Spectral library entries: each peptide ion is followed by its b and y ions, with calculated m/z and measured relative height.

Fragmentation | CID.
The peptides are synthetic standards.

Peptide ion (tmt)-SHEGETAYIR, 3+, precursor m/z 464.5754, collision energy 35
144.605 1 y2++
175.119 8 y1
227.634 22 b2++
288.203 15 y2
292.156 64 b3++
312.179 7 y5++
317.202 6 b1
320.666 51 b4++
376.701 5 y6++
385.188 100 b5++
405.211 2 y7++
435.711 35 b6++
451.266 72 y3
454.261 94 b2
471.230 9 b7++
522.303 60 y4
552.762 6 b8++
583.304 10 b3
609.304 2 b9++
623.351 74 y5
640.325 5 b4
752.394 18 y6
769.368 8 b5
809.415 40 y7
938.458 4 y8
941.453 1 b7

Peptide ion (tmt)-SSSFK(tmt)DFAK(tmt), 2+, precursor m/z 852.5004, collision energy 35
317.202 4 b1
355.208 2 y4++
376.276 63 y1
404.234 3 b2
447.313 9 y2
491.266 6 b3
498.300 2 b5++
533.837 2 y5++
555.813 24 b6++
594.381 91 y3
607.371 8 y6++
629.348 6 b7++
638.335 6 b4
650.887 7 y7++
664.866 18 b8++
694.403 32 y8++
709.408 13 y4
995.593 12 b5
1066.666 10 y5
1110.620 100 b6
1213.734 12 y6
1257.688 9 b7
1300.767 7 y7
1328.725 23 b8
1387.799 4 y8

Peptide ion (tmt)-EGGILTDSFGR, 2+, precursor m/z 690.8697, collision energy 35
359.213 11 b1
379.209 2 y3
416.234 3 b2
466.241 100 y4
473.256 11 b3
511.767 3 y10++
581.268 3 y5
586.340 26 b4
699.424 15 b5
795.400 10 y7
800.472 8 b6
908.484 3 y8
915.498 99 b7
965.505 4 y9
1002.531 8 b8
1022.527 21 y10
1149.599 4 b9
1206.620 6 b10

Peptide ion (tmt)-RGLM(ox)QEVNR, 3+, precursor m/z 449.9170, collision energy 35
388.230 50 y3
480.760 50 b6++
517.273 25 y4
530.295 50 b7++
587.316 100 b8++

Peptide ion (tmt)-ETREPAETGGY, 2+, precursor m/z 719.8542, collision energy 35
239.103 7 y2
296.124 4 y3
359.213 31 b1
397.172 7 y4
421.732 4 b5++
457.251 16 b6++
460.260 6 b2
490.228 2 y9++
521.772 90 b7++
526.214 2 y5
540.751 2 y10++
572.296 26 b8++
597.251 1 y6
600.807 50 b9++
616.362 27 b3
629.317 100 b10++
694.304 39 y7
745.404 36 b4
823.347 3 y8
842.457 2 b5
913.494 11 b6
979.448 10 y9
1042.537 22 b7
1080.496 53 y10
1143.584 4 b8
1200.606 5 b9
1257.627 6 b10

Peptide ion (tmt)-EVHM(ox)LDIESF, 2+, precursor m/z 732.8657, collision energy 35
253.118 2 y2
359.213 2 b1
382.161 2 y3
428.233 6 b5++
458.281 5 b2
485.747 64 b6++
495.245 2 y4
542.289 36 b7++
595.340 12 b3
606.810 100 b8++
610.272 2 y5
650.326 48 b9++
723.356 12 y6
742.376 4 b4
855.460 7 b5
870.391 2 y7
970.487 11 b6
1007.450 2 y8
1083.571 11 b7
1106.519 1 y9
1212.613 2 b8

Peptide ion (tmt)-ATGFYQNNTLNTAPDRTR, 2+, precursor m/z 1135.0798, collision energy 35
402.255 6 b2
432.268 47 y3
459.276 10 b3
606.345 18 b4
629.829 2 y11++
644.347 6 y5
715.385 8 y6
750.879 4 y13++
769.408 14 b5
816.432 10 y7
832.411 4 y14++
897.467 24 b6
905.945 12 y15++
934.456 22 y16++
984.980 16 y17++
997.500 8 b16++
1011.510 31 b7
1043.559 12 y9
1048.024 37 b17++
1125.553 92 b8
1226.600 14 b9
1258.650 4 y11
1339.684 20 b10
1372.693 6 y12
1453.727 22 b11
1500.751 2 y13
1554.775 22 b12
1625.812 35 b13
1663.815 4 y14
1722.865 4 b14
1837.892 100 b15
1867.905 2 y16
1968.952 2 y17
1993.993 4 b16

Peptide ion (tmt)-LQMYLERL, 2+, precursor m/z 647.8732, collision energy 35
288.203 4 y2
343.254 5 b1
471.313 5 b2
530.330 1 y4
582.326 100 b7++
602.353 8 b3
693.393 3 y5
765.417 11 b4
824.433 4 y6
878.501 11 b5
952.492 9 y7
1007.543 15 b6

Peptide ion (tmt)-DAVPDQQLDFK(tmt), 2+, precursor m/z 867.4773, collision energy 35
345.197 28 b1
376.276 7 y1
416.234 41 b2
515.303 61 b3
523.344 57 y2
610.330 2 y8++
638.371 10 y3
727.382 42 b5
751.455 8 y4
855.441 2 b6
879.514 3 y5
983.500 5 b7
1007.572 27 y6
1096.584 5 b8
1122.599 3 y7
1211.611 36 b9
1219.652 100 y8
1318.720 5 y9
1358.679 3 b10
1389.758 9 y10

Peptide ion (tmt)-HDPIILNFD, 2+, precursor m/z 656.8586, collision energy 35
281.113 8 y2
346.700 4 b4++
367.229 2 b1
395.156 7 y3
403.242 22 b5++
459.784 19 b6++
482.256 16 b2
508.240 20 y4
516.806 93 b7++
579.309 4 b3
590.340 100 b8++
621.324 17 y5
692.393 24 b4
734.408 2 y6
805.477 49 b5
831.461 7 y7
918.561 34 b6
946.488 2 y8
1032.604 11 b7

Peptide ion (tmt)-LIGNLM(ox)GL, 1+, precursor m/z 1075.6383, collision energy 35
336.159 2 y3
343.254 16 b1
449.243 2 y4
456.338 35 b2
513.360 13 b3
563.286 1 y5
620.307 2 y6
627.403 56 b4
733.391 34 y7
740.487 100 b5
887.522 69 b6
944.544 94 b7

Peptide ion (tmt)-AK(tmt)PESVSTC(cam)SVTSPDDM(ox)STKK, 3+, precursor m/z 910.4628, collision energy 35
301.207 1 b1
329.736 3 b2++
376.255 12 y3
442.784 14 b4++
469.218 2 y8++
486.300 5 b5++
512.734 1 y9++
535.834 9 b6++
563.258 18 y10++
579.350 12 b7++
610.323 1 y5
612.792 2 y11++
629.874 9 b8++
656.308 2 y12++
658.465 9 b2
709.889 33 b9++
725.350 2 y6
736.324 1 y13++
753.405 77 b10++
755.518 2 b3
786.848 3 y14++
802.940 100 b11++
830.364 2 y15++
840.377 2 y7
853.463 5 b12++
879.898 17 y16++
884.561 9 b4
923.414 1 y17++
971.593 2 b5
1036.462 3 y19++
1060.533 2 b16++
1070.661 10 b6
1125.509 63 y10
1157.693 6 b7
1177.566 4 b18++
1215.090 2 y20++
1224.578 9 y11
1258.741 5 b8
1311.610 8 y12
1418.771 3 b9
1471.640 2 y13
1505.803 2 b10
1572.688 1 y14
1604.872 10 b11
1659.720 2 y15